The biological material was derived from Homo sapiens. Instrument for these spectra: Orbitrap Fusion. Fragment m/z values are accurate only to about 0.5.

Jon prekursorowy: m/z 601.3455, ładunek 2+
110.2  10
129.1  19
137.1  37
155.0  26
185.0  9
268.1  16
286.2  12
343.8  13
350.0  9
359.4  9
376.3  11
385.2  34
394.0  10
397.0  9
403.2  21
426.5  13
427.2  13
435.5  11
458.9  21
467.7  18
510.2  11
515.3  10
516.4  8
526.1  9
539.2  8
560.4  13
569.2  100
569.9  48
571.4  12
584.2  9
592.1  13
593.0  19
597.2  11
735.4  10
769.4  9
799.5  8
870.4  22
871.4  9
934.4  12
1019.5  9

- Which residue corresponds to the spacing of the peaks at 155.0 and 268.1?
  The interval measures 113.1 and matches leucine or isoleucine (L/I), residue mass 113.1.

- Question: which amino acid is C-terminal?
  Lysine (K).

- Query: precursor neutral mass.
  Take the m/z, subtract 1.00728, multiply what remains by 2, and you get 1200.676 Da.

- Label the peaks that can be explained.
  137.1 is y1-H2O; 385.2 is b3-H2O; 155.0 is y1; 403.2 is b3; 268.1 is y2; 592.1 is prec-H2O^2; 343.8 is b6^2; 934.4 is b8; 571.4 is a5; 110.2 is imm H; 397.0 is y3-H2O; 769.4 is b7-H2O; 799.5 is y7

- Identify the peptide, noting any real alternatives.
  R[Label:13C(6)15N(4)]VHPVSTM[Oxidation]IK[Label:13C(6)15N(2)]
P(correct): 99%

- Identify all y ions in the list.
  y1, y2 and y7.